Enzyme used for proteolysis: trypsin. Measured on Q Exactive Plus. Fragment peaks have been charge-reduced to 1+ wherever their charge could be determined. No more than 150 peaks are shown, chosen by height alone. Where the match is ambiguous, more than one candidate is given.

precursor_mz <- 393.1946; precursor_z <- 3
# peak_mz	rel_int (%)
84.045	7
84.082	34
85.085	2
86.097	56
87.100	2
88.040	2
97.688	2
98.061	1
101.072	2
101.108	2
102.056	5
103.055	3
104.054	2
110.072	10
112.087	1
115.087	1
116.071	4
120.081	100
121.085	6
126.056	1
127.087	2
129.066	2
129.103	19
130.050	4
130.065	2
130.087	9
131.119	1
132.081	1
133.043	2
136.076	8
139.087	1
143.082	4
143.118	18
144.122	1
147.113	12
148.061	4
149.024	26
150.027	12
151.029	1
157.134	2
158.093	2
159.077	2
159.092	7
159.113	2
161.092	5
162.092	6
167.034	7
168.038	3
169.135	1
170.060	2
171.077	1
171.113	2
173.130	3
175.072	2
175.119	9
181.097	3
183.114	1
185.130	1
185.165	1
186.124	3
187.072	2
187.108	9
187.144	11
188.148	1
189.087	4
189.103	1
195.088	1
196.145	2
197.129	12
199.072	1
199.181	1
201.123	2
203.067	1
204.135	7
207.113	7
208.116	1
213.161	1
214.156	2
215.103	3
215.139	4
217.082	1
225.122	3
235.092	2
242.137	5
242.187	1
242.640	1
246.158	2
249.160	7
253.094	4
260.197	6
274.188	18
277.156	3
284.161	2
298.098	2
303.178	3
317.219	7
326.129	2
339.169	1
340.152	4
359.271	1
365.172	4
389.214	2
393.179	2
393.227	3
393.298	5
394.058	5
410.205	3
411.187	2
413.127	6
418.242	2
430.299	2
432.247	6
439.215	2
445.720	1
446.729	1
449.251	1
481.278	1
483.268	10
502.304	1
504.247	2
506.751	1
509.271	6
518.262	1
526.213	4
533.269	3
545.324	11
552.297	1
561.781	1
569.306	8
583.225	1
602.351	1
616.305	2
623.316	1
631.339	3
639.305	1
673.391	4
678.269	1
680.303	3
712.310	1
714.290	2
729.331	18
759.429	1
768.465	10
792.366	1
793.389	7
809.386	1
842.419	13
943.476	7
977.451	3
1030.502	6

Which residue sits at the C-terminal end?
Lysine [K].

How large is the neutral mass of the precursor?
1176.562 Da. Working: subtract the proton mass 1.00728 from the m/z, then multiply by 3.

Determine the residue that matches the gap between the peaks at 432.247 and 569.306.
For a gap of 137.059, the match is histidine (H), with residue mass 137.059.

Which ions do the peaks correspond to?
  147.113 y1 +K
  204.135 y2 +G
  317.219 y3 +L
  159.113 y3^2+
  432.247 y4 +D
  569.306 y5 +H
  729.331 y6 +C[Carbamidomethyl]
  365.172 y6^2+
  842.419 y7 +L
  943.476 y8 +T
  1030.502 y9 +S
  129.103 y1-H2O
  130.087 y1-NH3
  186.124 y2-H2O
  187.108 y2-NH3
  712.310 y6-NH3
  506.751 y9-H2O^2+
  207.113 a2
  143.118 int LG-CO
  161.092 int ST-CO
  171.077 int ST-H2O
  171.113 int LG
  187.144 int TL-CO
  189.087 int ST
  197.129 int TL-H2O
  215.139 int TL
  253.094 int HD
  298.098 int C[Carbamidomethyl]H
  413.127 int C[Carbamidomethyl]HD
  84.082 Imm-K-NH3
  86.097 Imm-L/I
  88.040 Imm-D
  101.108 Imm-K
  110.072 Imm-H
  120.081 Imm-F
  133.043 Imm-C(cam)
  85.085 Imm-K-NH3 isotope
  87.100 Imm-L/I isotope
  121.085 Imm-F isotope
  144.122 int LG-CO isotope
  188.148 int TL-CO isotope
  208.116 a2 isotope

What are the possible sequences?
FSTLC[Carbamidomethyl]HDLGK
ID confidence: confident, 99%

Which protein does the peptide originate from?
Multifunctional CCA protein (cca, A0A157J1T3), residues 250 to 259 (other genes whose proteins hold it: 2).

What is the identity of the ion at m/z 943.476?
Ion: y8. m/z: 943.476. Corresponds to the last 8 residues (TLCHDLGK), charge 1+.